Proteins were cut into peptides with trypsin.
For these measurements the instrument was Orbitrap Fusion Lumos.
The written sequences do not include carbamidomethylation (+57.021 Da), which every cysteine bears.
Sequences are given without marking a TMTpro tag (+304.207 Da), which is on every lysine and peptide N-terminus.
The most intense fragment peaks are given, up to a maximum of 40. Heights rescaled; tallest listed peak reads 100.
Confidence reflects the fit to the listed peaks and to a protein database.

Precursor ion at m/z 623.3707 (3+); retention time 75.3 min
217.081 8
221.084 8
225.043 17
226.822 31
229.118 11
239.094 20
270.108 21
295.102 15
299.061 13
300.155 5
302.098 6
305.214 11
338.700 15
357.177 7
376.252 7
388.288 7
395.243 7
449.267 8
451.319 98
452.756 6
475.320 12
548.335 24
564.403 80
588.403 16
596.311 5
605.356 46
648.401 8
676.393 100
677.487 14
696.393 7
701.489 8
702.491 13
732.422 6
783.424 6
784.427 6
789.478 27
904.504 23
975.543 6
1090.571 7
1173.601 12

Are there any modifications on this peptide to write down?
Negative.

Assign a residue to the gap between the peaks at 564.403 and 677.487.
With a residue mass of 113.084, leucine or isoleucine (L/I) matches the gap of 113.084.

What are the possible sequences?
SGVGAIDADTLLK
Probability correct: 0.99

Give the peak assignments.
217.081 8 internal DT
221.084 8 ?
225.043 17 ?
226.822 31 ?
229.118 11 internal ID
239.094 20 ?
270.108 21 ?
295.102 15 ?
299.061 13 ?
300.155 5 internal AID
302.098 6 internal DAD
305.214 11 tag ion
338.700 15 ?
357.177 7 internal GAID
376.252 7 ?
388.288 7 ?
395.243 7 ?
449.267 8 b2
451.319 98 y1
452.756 6 ?
475.320 12 ?
548.335 24 b3
564.403 80 y2
588.403 16 ?
596.311 5 ?
605.356 46 b4
648.401 8 a5
676.393 100 b5
677.487 14 y3
696.393 7 ?
701.489 8 ?
702.491 13 ?
732.422 6 ?
783.424 6 ?
784.427 6 ?
789.478 27 b6
904.504 23 b7
975.543 6 b8
1090.571 7 b9
1173.601 12 b10-H2O

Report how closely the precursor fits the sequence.
The expected m/z is 623.3710, making the error -0.5 ppm.

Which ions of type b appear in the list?
b2, b3, b4, b5, b6, b7, b8 and b9.